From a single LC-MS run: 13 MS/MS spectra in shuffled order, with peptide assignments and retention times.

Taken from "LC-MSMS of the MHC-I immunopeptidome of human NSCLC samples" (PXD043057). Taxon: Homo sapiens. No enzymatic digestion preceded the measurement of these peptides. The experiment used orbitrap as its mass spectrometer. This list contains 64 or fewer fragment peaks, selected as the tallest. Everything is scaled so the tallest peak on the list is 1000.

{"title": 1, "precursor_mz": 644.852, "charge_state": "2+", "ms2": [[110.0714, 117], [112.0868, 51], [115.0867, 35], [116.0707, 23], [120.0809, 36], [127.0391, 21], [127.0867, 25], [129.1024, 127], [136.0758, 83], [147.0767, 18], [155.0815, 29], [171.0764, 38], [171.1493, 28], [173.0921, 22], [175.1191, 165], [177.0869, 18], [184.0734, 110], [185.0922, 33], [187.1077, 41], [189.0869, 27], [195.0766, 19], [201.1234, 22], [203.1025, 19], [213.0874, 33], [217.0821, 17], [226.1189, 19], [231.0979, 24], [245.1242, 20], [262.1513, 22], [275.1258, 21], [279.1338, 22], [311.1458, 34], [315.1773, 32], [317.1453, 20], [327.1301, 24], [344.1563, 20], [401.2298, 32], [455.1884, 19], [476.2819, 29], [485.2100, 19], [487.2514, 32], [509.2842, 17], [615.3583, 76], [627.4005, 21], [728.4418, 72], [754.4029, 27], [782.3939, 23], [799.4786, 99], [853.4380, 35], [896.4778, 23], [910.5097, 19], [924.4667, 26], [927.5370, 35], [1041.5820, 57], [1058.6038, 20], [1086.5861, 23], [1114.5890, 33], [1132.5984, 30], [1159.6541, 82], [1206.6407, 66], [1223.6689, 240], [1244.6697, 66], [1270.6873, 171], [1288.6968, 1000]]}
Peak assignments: 175.1191 (y1 +R); 262.1513 (y2 +S); 476.2819 (y4 +TI); 1058.6038 (y9); 1159.6541 (y10 +T); 231.0979 (b2 +ET); 1114.5890 (b10); 245.1242 (y2-NH3); 615.3583 (y5-NH3); 728.4418 (y6-NH3); 799.4786 (y7-NH3); 927.5370 (y8-NH3); 1041.5820 (y9-NH3); 213.0874 (b2-H2O); 327.1301 (b3-H2O); 455.1884 (b4-H2O); 203.1025 (a2); 317.1453 (a3); 1086.5861 (a10); 1288.6968 (precursor); 344.1563 (internal-TNQ); 112.0868 (immonium R-NH3)
Top candidate: ETNQAIRTISR
Confidence: very high
Retention time: 25.0 min

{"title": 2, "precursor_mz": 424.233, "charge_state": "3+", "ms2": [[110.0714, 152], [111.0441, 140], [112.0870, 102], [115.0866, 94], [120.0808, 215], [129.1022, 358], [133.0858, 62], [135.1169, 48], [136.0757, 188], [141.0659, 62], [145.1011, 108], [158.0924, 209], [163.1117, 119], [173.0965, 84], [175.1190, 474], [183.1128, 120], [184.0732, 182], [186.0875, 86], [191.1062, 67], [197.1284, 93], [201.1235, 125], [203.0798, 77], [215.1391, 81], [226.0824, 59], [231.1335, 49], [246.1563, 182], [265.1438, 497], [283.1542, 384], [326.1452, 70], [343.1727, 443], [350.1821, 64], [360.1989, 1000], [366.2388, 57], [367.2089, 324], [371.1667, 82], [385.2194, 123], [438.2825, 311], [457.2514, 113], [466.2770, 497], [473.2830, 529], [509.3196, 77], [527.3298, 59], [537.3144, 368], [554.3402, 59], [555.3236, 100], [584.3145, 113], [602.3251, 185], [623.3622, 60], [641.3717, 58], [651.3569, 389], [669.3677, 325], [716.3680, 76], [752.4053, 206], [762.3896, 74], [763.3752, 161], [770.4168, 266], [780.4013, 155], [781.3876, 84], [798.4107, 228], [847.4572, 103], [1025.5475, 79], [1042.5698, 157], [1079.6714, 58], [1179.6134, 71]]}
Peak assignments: 175.1190 (y1 +R); 246.1563 (y2 +A); 360.1989 (y3 +N); 473.2830 (y4 +L); 602.3251 (y5 +E); 716.3680 (y6 +N); 1042.5698 (y9 +RVA); 385.2194 (b3 +EVR); 555.3236 (b5 +VA); 669.3677 (b6 +N); 798.4107 (b7 +E); 158.0924 (y1-NH3); 343.1727 (y3-NH3); 584.3145 (y5-H2O); 367.2089 (b3-H2O); 466.2770 (b4-H2O); 537.3144 (b5-H2O); 651.3569 (b6-H2O); 780.4013 (b7-H2O); 781.3876 (b7-NH3); 201.1235 (a2); 527.3298 (a5); 641.3717 (a6); 770.4168 (a7); 186.0875 (internal-AN); 112.0870 (immonium R-NH3)
Top candidate: EVRVANELNAR
Confidence: very high
Retention time: 29.6 min

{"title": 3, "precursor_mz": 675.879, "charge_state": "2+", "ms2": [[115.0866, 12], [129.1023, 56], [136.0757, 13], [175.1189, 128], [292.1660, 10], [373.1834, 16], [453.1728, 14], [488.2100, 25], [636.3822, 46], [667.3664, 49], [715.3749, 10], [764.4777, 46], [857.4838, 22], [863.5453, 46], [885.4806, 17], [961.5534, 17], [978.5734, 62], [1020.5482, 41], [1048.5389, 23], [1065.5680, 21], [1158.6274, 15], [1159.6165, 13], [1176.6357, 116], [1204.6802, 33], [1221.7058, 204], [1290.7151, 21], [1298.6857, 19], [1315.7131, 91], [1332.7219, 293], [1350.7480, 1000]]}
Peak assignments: 175.1189 (y1 +R); 636.3822 (y5); 764.4777 (y6 +K); 863.5453 (y7 +V); 978.5734 (y8 +D); 1221.7058 (y10 +SR); 373.1834 (b3 +ESR); 488.2100 (b4 +D); 715.3749 (b6 +VK); 885.4806 (b8 +GL); 1048.5389 (b9 +Y); 1176.6357 (b10 +K); 961.5534 (y8-NH3); 1204.6802 (y10-NH3); 1158.6274 (b10-H2O); 1159.6165 (b10-NH3); 857.4838 (a8); 1020.5482 (a9); 667.3664 (precursor-NH3++); 1350.7480 (precursor); 136.0757 (immonium Y)
Top candidate: ESRDVKGLYKR
Confidence: very high
Retention time: 18.1 min

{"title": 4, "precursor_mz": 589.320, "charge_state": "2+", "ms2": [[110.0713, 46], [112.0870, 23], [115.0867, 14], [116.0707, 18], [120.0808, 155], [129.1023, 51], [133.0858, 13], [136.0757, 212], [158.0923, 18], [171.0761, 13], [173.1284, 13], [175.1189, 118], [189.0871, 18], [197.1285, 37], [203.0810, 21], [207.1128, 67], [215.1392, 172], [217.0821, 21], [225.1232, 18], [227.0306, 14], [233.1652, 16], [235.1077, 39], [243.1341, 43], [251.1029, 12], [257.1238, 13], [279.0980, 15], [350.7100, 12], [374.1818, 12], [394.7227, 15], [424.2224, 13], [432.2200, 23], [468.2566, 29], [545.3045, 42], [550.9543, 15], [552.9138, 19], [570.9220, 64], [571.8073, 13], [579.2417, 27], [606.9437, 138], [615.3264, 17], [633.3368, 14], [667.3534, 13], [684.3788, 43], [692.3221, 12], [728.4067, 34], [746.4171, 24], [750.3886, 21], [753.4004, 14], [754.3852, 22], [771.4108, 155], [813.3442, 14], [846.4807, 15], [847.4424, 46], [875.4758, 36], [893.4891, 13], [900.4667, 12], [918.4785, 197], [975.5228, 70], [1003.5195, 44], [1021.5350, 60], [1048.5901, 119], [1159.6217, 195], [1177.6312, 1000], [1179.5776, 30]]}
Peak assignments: 175.1189 (y1 +R); 432.2200 (y3 +QE); 545.3045 (y4 +I); 394.7227 (y6++ +SR); 468.2566 (y7++ +F); 1048.5901 (y8 +L); 243.1341 (b2 +EL); 633.3368 (b5 +FSR); 746.4171 (b6 +I); 1003.5195 (b8 +QE); 158.0923 (y1-NH3); 684.3788 (y5-NH3); 771.4108 (y6-NH3); 918.4785 (y7-NH3); 225.1232 (b2-H2O); 615.3264 (b5-H2O); 728.4067 (b6-H2O); 215.1392 (a2); 975.5228 (a8); 1177.6312 (precursor); 112.0870 (immonium R-NH3); 120.0808 (immonium F)
Top candidate: ELFSRIQER
Confidence: very high
Retention time: 39.8 min

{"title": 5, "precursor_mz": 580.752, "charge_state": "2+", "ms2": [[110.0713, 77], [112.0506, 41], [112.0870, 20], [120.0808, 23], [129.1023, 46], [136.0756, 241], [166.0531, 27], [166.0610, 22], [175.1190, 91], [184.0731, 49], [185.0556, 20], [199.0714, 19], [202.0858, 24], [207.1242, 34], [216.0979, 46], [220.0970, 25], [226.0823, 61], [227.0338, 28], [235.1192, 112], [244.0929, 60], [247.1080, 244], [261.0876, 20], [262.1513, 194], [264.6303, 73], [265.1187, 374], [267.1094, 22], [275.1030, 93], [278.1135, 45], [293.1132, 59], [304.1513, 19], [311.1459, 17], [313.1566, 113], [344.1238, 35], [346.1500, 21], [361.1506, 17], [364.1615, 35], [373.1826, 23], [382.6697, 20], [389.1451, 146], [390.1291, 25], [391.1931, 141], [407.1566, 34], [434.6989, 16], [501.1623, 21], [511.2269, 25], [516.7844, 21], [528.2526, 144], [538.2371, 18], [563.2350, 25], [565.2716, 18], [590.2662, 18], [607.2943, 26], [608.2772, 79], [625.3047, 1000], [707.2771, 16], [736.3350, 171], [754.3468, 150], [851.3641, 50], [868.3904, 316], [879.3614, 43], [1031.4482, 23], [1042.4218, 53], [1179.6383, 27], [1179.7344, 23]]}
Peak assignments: 175.1190 (y1 +R); 262.1513 (y2 +S); 391.1931 (y3 +E); 528.2526 (y4 +H); 264.6303 (y4++); 625.3047 (y5 +P); 313.1566 (y5++); 754.3468 (y6 +E); 868.3904 (y7 +N); 434.6989 (y7++); 1031.4482 (y8 +Y); 293.1132 (b2 +EY); 407.1566 (b3 +N); 373.1826 (y3-H2O); 511.2269 (y4-NH3); 607.2943 (y5-H2O); 608.2772 (y5-NH3); 304.1513 (y5-H2O++); 736.3350 (y6-H2O); 851.3641 (y7-NH3); 275.1030 (b2-H2O); 389.1451 (b3-H2O); 390.1291 (b3-NH3); 265.1187 (a2); 207.1242 (internal-PH-CO); 216.0979 (internal-NE-CO); 226.0823 (internal-NE-H2O); 235.1192 (internal-PH); 244.0929 (internal-NE); 267.1094 (internal-HE); 278.1135 (internal-YN); 346.1500 (internal-EPH-H2O); 364.1615 (internal-EPH); 110.0713 (immonium H); 112.0870 (immonium R-NH3); 136.0756 (immonium Y)
Top candidate: EYNEPHESR
Confidence: very high
Retention time: 13.3 min

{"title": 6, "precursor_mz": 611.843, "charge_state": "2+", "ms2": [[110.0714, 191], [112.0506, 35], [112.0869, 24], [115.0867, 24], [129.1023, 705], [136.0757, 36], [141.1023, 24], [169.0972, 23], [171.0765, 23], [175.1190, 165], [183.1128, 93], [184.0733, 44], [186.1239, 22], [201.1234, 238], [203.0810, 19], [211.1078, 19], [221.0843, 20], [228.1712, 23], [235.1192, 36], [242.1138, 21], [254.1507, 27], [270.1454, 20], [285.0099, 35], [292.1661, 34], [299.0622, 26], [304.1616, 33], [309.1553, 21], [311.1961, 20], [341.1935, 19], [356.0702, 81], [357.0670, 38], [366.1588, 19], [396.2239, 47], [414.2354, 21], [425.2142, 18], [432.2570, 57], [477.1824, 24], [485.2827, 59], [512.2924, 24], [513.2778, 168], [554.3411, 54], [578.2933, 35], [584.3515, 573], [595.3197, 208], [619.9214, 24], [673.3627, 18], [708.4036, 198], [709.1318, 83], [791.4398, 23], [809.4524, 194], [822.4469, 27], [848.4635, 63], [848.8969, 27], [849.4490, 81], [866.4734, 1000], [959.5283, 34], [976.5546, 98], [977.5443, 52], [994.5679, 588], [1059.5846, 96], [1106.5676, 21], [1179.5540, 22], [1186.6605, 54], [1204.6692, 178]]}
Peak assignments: 175.1190 (y1 +R); 304.1616 (y2 +E); 432.2570 (y3 +K); 595.3197 (y4 +Y); 708.4036 (y5 +L); 809.4524 (y6 +T); 866.4734 (y7 +G); 994.5679 (y8 +K); 414.2354 (b4); 578.2933 (y4-NH3); 848.4635 (y7-H2O); 849.4490 (y7-NH3); 976.5546 (y8-H2O); 977.5443 (y8-NH3); 211.1078 (b2-H2O); 201.1234 (a2); 186.1239 (internal-KG); 228.1712 (internal-VK); 292.1661 (internal-YK); 112.0869 (immonium R-NH3); 136.0757 (immonium Y)
Top candidate: EVKGTLYKER
Confidence: very high
Retention time: 18.6 min

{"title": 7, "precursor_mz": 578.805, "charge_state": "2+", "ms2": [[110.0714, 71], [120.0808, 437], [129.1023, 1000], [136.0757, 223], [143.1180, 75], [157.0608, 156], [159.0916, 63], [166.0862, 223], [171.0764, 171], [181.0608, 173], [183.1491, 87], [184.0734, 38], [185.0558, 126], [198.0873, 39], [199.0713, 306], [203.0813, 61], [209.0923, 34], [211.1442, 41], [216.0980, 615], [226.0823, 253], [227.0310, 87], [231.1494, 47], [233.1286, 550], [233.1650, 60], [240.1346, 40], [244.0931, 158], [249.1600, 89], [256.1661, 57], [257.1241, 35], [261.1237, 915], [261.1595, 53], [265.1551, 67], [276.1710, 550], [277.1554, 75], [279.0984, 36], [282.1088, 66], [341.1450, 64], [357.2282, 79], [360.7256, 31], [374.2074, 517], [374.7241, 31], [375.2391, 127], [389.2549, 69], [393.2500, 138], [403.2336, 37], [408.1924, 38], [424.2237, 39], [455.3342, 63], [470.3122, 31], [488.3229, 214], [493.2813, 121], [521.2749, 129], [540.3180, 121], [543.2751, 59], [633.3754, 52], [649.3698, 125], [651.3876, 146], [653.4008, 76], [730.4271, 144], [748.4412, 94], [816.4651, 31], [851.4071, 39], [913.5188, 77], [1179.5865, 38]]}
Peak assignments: 166.0862 (y1 +F); 265.1551 (y2 +V); 393.2500 (y3 +K); 540.3180 (y4 +F); 653.4008 (y5 +I); 816.4651 (y6 +Y); 913.5188 (y7 +P); 244.0931 (b2 +NE); 341.1450 (b3 +P); 375.2391 (y3-H2O); 226.0823 (b2-H2O); 216.0980 (a2); 374.2074 (internal-PYI); 389.2549 (internal-IFK); 424.2237 (internal-YIF); 488.3229 (internal-IFKV); 521.2749 (internal-PYIF); 649.3698 (internal-PYIFK); 748.4412 (internal-PYIFKV); 120.0808 (immonium F); 136.0757 (immonium Y)
Top candidate: NEPYIFKVF
Confidence: very high
Retention time: 79.0 min

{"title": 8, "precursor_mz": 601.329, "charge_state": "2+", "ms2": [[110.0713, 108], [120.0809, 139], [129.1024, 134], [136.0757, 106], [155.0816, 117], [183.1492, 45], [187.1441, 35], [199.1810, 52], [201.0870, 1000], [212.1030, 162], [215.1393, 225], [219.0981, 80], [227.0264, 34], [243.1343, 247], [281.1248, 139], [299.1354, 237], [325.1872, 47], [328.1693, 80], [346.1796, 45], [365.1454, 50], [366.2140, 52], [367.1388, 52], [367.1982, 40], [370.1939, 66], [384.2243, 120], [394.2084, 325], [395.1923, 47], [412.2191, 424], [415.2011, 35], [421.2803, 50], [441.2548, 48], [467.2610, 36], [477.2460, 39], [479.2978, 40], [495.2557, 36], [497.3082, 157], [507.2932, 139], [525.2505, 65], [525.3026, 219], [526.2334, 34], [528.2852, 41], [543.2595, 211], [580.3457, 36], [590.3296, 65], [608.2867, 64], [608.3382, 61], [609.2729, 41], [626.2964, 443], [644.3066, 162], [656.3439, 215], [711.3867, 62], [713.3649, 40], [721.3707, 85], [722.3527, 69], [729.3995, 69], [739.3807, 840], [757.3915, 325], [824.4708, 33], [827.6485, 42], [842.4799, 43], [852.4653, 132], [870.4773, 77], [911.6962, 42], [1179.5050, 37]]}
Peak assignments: 219.0981 (y2 +EA); 325.1872 (b3 +IPN); 412.2191 (b4 +S); 525.3026 (b5 +I); 656.3439 (b6 +M); 757.3915 (b7 +T); 870.4773 (b8 +I); 201.0870 (y2-H2O); 394.2084 (b4-H2O); 395.1923 (b4-NH3); 507.2932 (b5-H2O); 739.3807 (b7-H2O); 852.4653 (b8-H2O); 183.1492 (a2); 384.2243 (a4); 497.3082 (a5); 729.3995 (a7); 842.4799 (a8); 187.1441 (internal-TI-CO); 212.1030 (internal-PN); 215.1393 (internal-TI); 243.1343 (internal-LE); 281.1248 (internal-PNS-H2O); 299.1354 (internal-PNS); 328.1693 (internal-IMT-H2O); 346.1796 (internal-IMT); 543.2595 (internal-PNSIM); 644.3066 (internal-PNSIMT)
Top candidate: IPNSIMTILEA
Confidence: very high
Retention time: 85.4 min

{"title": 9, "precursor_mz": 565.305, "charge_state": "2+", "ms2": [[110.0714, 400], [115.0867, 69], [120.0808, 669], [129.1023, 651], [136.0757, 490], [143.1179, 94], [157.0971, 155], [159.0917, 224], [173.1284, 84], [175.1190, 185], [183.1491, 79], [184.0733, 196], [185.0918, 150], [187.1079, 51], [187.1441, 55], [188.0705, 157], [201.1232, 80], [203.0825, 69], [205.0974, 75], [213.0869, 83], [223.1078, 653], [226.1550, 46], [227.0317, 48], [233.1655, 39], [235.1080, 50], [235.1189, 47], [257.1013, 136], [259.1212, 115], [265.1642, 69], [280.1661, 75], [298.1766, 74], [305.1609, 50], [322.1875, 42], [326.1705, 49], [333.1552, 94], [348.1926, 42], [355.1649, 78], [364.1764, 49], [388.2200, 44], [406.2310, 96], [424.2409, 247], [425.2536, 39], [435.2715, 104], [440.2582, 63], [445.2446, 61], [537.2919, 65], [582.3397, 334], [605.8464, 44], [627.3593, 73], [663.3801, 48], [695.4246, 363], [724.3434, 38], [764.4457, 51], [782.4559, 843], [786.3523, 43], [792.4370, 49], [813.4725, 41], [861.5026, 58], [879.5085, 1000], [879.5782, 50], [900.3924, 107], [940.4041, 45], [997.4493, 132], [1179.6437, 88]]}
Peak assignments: 175.1190 (y1 +R); 322.1875 (y2 +F); 435.2715 (y3 +I); 582.3397 (y4 +F); 695.4246 (y5 +L); 782.4559 (y6 +S); 879.5085 (y7 +P); 440.2582 (y7++); 305.1609 (y2-NH3); 764.4457 (y6-H2O); 861.5026 (y7-H2O); 223.1078 (a2); 157.0971 (internal-PS-CO); 173.1284 (internal-SL-CO); 185.0918 (internal-PS); 201.1232 (internal-SL); 280.1661 (internal-PSL-H2O); 298.1766 (internal-PSL); 348.1926 (internal-SLF); 445.2446 (internal-PSLF); 120.0808 (immonium F); 136.0757 (immonium Y)
Top candidate: SYPSLFIFR
Confidence: very high
Retention time: 80.1 min

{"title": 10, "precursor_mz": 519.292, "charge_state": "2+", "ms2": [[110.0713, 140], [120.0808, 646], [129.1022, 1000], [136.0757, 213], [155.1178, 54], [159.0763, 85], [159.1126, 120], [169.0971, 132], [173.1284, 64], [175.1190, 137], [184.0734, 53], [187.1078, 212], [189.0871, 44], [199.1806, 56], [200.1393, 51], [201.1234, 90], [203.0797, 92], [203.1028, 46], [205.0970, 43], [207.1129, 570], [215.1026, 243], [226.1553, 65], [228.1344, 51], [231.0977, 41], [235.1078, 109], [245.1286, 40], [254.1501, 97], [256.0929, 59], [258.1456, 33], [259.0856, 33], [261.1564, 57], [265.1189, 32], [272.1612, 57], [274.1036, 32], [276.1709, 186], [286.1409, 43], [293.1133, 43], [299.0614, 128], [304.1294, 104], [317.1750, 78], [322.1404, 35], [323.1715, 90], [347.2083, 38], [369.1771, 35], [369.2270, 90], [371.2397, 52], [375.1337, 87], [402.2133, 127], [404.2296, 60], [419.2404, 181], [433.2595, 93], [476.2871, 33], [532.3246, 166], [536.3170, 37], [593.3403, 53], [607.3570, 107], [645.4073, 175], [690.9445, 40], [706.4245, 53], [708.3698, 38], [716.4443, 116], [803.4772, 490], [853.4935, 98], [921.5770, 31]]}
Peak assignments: 175.1190 (y1 +R); 419.2404 (y3 +PF); 532.3246 (y4 +L); 645.4073 (y5 +I); 716.4443 (y6 +A); 803.4772 (y7 +S); 235.1078 (b2 +SF); 322.1404 (b3 +S); 402.2133 (y3-NH3); 304.1294 (b3-H2O); 207.1129 (a2); 254.1501 (internal-SAI-H2O); 272.1612 (internal-SAI); 120.0808 (immonium F)
Top candidate: SFSAILPFR
Confidence: very high
Retention time: 70.9 min

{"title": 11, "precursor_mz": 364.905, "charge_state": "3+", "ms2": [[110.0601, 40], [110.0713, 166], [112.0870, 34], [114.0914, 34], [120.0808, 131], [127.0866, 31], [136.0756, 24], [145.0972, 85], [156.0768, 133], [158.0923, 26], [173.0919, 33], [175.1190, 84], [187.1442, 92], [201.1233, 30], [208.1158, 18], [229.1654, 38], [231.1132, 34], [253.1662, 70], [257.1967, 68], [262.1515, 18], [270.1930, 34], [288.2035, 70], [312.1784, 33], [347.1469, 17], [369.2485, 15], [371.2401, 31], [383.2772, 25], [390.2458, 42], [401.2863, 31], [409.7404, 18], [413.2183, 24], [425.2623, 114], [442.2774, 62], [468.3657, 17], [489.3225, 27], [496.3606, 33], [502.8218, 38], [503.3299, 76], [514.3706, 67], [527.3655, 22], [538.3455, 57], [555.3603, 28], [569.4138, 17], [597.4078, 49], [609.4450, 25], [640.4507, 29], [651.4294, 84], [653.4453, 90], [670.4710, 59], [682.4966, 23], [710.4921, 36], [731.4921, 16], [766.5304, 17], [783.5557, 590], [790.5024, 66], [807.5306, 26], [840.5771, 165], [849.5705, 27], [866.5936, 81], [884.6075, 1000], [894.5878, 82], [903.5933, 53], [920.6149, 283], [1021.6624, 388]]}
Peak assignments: 156.0768 (y1 +H); 312.1784 (y2 +R); 425.2623 (y3 +I); 538.3455 (y4 +I); 651.4294 (y5 +L); 807.5306 (y6 +R); 920.6149 (y7 +L); 1021.6624 (y8 +T); 173.0919 (b2 +AT); 442.2774 (b4 +LR); 555.3603 (b5 +L); 790.5024 (y6-NH3); 903.5933 (y7-NH3); 502.8218 (y8-NH3++); 145.0972 (a2); 527.3655 (a5); 371.2401 (internal-TLR); 383.2772 (internal-LRL); 496.3606 (internal-LRLI); 110.0713 (immonium H); 112.0870 (immonium R-NH3)
Top candidate: ATLRLIIRH
Confidence: very high
Retention time: 40.3 min

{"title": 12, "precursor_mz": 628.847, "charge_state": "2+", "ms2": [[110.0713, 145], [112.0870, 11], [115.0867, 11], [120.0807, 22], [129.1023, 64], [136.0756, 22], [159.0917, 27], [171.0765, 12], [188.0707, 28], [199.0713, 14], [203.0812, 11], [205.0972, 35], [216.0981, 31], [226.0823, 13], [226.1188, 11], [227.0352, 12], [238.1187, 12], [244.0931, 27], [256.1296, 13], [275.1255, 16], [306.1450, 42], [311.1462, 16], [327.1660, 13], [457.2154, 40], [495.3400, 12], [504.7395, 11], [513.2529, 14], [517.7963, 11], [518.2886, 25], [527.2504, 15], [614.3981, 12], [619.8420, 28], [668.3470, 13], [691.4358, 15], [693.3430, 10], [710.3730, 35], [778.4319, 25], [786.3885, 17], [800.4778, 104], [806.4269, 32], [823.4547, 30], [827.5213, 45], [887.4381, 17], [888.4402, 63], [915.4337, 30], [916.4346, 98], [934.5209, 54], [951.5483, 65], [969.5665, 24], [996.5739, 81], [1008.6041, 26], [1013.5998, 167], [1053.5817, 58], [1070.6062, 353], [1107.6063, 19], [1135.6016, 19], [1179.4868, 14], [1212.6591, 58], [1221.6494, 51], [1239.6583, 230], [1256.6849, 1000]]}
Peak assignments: 205.0972 (y1 +W); 306.1450 (y2 +T); 800.4778 (y6); 1013.5998 (y8 +GR); 244.0931 (b2 +NE); 457.2154 (b4 +GR); 710.3730 (b6 +PR); 823.4547 (b7 +I); 951.5483 (b8 +K); 996.5739 (y8-NH3); 226.0823 (b2-H2O); 693.3430 (b6-NH3); 806.4269 (b7-NH3); 934.5209 (b8-NH3); 517.7963 (b9-H2O++); 518.2886 (b9-NH3++); 216.0981 (a2); 619.8420 (precursor-H2O++); 1256.6849 (precursor); 495.3400 (internal-PRIK); 112.0870 (immonium R-NH3); 159.0917 (immonium W)
Top candidate: NEGRPRIKTW
Confidence: very high
Retention time: 29.9 min

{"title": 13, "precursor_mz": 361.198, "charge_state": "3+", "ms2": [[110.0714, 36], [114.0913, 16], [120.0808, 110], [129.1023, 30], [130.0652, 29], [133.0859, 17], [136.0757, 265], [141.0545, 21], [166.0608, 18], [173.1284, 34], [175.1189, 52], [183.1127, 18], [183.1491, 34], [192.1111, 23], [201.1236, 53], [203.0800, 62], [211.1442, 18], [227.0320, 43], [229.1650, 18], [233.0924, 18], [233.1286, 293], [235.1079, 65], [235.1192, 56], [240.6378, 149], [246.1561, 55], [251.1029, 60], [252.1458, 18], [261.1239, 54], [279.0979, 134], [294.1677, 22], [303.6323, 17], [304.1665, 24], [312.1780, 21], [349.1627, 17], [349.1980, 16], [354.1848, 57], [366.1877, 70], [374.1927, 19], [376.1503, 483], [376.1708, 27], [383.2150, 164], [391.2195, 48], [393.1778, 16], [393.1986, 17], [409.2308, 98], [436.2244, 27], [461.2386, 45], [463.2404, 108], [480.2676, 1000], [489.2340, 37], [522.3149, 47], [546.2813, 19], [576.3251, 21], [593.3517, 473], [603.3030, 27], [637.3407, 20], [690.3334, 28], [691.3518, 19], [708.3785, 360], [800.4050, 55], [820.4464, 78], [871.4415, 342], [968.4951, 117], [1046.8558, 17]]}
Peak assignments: 246.1561 (y2 +RA); 383.2150 (y3 +H); 192.1111 (y3++); 480.2676 (y4 +P); 240.6378 (y4++); 593.3517 (y5 +I); 708.3785 (y6 +D); 871.4415 (y7 +Y); 436.2244 (y7++); 968.4951 (y8 +P); 211.1442 (b2 +LP); 489.2340 (b4 +YD); 366.1877 (y3-NH3); 463.2404 (y4-NH3); 576.3251 (y5-NH3); 691.3518 (y6-NH3); 183.1491 (a2); 461.2386 (a4); 233.1286 (internal-PY-CO); 235.1192 (internal-PH); 251.1029 (internal-YD-CO); 261.1239 (internal-PY); 279.0979 (internal-YD); 294.1677 (internal-HR); 376.1503 (internal-PYD); 391.2195 (internal-PHR); 110.0714 (immonium H); 136.0757 (immonium Y)
Top candidate: LPYDIPHRA
Confidence: very high
Retention time: 36.7 min